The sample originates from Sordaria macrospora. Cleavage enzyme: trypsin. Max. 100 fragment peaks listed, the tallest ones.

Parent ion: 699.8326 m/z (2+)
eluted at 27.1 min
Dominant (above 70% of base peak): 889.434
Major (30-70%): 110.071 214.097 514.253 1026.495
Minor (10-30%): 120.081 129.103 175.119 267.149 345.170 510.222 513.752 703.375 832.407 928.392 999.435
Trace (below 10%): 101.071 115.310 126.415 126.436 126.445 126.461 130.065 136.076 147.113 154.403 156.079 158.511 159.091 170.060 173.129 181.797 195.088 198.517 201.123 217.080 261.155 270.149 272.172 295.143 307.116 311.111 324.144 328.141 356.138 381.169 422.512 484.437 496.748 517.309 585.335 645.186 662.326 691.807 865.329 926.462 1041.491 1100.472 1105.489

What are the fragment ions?
101.071 = immonium Q, 110.071 = immonium H, 159.091 = immonium W, 175.119 = y1, 195.088 = internal HG, 324.144 = internal WH, 345.170 = a2, 381.169 = internal WHG, 510.222 = b3, 513.752 = y9^2+, 517.309 = y4, 703.375 = y6, 832.407 = y7, 889.434 = y8, 1026.495 = y9

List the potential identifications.
WWHGEGEQTLR
Probability correct: 0.99